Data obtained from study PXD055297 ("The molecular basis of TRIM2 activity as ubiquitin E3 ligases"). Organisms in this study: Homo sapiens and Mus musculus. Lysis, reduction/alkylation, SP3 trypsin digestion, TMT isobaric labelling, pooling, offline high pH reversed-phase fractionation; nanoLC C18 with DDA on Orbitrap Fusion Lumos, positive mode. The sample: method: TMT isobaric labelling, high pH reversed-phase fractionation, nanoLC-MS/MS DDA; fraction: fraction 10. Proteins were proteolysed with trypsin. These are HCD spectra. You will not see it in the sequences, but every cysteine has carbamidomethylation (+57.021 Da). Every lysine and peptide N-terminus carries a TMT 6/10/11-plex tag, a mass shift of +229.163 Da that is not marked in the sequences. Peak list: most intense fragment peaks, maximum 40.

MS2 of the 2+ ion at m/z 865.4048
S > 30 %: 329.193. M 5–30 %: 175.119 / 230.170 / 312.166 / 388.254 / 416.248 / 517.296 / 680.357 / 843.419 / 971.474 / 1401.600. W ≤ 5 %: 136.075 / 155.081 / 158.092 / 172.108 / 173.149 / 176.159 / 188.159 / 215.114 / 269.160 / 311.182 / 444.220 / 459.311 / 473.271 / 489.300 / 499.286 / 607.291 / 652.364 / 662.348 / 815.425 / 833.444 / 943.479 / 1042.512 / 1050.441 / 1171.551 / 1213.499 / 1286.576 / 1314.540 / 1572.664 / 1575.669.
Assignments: y1 +R (175.12); y3 +PG (329.19); y4 +D (444.22); y9 (1050.44); y10 +Y (1213.50); y11 +T (1314.54); b1 +W (416.25); b2 +T (517.30); b3 +Y (680.36); b4 +Y (843.42); b5 +Q (971.47); b6 +A (1042.51); b7 +E (1171.55); b8 +D (1286.58); b9 +D (1401.60); y1-17 (158.09); y2-17 (215.11); y3-18 (311.18); y3-17 (312.17); b2-18 (499.29); b3-18 (662.35); a1 (388.25); a2 (489.30); a3 (652.36); a4 (815.43); a5 (943.48); int(PG) (155.08); immonium Y (136.08); intact tag (230.17)
Proposed peptide: WTYYQAEDDPGR - very strong
PTMs: only the fixed ones
Theoretical neutral mass: 1728.7947 Da
Bonds covered: 10 of 11
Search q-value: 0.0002
Neutral mass: 1728.795 Da
Residues the ladder does not order: P10-G11